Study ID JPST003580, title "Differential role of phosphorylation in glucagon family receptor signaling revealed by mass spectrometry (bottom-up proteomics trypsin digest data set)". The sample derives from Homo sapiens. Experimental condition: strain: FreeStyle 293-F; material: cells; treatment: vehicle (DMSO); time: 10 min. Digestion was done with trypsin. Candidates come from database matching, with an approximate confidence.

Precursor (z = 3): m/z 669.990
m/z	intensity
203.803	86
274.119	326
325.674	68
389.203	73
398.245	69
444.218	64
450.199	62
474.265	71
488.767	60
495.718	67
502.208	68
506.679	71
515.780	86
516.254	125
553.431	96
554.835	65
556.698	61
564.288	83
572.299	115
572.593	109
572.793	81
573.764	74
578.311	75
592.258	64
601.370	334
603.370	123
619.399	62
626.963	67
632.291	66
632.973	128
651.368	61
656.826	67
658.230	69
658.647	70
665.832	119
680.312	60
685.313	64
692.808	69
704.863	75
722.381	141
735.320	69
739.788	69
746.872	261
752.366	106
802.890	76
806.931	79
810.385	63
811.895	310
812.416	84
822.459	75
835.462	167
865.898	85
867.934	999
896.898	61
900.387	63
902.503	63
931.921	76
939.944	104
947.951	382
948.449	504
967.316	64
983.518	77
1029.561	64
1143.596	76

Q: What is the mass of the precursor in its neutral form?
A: Using (m/z − 1.00728) × 3, the mass is 2006.948 Da.

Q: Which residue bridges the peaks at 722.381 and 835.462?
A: The two peaks differ by 113.081; this matches leucine or isoleucine (L/I), residue mass 113.084.

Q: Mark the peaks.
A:
y6 722.381
y7 +L 835.462
y8 +H[+57.0215] 1029.561
y9 +N 1143.596
y9(2+) 572.299
y11(2+) +YW 746.872
y13(2+) +LE 867.934
y14(2+) +C[+57.0215] 947.951
b2 +IC[+57.0215] 274.119
b4 +LE 516.254
y10-17(2+) 656.826
y12-17(2+) 802.890
y14(2+) iso1 948.449

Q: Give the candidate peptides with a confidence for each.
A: IC[+57.0215]LEYWNH[+57.0215]LAAELYR
ID confidence: probable
Not ruled out: none